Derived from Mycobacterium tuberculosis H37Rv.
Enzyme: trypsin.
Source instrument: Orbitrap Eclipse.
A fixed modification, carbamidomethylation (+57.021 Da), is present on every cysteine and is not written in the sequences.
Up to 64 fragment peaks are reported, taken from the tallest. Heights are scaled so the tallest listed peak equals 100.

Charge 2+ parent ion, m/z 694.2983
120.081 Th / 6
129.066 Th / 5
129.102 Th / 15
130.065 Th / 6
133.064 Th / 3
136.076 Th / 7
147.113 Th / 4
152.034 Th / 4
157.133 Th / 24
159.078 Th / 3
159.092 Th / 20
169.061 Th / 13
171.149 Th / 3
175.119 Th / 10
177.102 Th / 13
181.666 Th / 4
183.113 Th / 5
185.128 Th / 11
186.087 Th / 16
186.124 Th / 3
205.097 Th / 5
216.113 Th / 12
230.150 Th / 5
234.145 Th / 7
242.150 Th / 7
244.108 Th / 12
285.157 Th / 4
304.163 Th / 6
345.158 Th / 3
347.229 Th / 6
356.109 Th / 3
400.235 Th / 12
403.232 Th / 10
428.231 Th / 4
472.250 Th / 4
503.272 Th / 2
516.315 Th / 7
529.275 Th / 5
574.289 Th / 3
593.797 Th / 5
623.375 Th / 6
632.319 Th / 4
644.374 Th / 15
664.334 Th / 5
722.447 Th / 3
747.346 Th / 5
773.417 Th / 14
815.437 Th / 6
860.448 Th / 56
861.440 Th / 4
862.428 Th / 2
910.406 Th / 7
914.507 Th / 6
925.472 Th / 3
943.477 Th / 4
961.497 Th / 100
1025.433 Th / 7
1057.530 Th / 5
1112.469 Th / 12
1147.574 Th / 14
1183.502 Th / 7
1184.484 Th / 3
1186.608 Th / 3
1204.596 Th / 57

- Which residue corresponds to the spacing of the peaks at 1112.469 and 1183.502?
  It works out to 71.033, which fits alanine (A) (residue mass 71.037).

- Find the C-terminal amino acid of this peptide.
  Residue: arginine (R).

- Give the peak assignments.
  120.08 Imm-F; 136.08 Imm-Y; 159.09 Imm-W; 175.12 y1; 177.10 a2; 205.10 b2; 345.16 b4-H2O; 503.27 y4; 632.32 y5; 747.35 y6; 910.41 y7; 1025.43 y8; 1112.47 y9; 1183.50 y10

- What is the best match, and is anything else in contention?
  GFASDYDEWAAR
Posterior probability: 0.99
Likely also present: ALGWTSEQIVER, 2+, precursor 694.86. Ions: 185.13 b2; 242.15 b3; 304.16 y2; 403.23 y3; 428.23 b4; 516.32 y4; 529.28 b5; 644.37 y5; 773.42 y6; 860.45 y7; 961.50 y8; 1147.57 y9; 1204.60 y10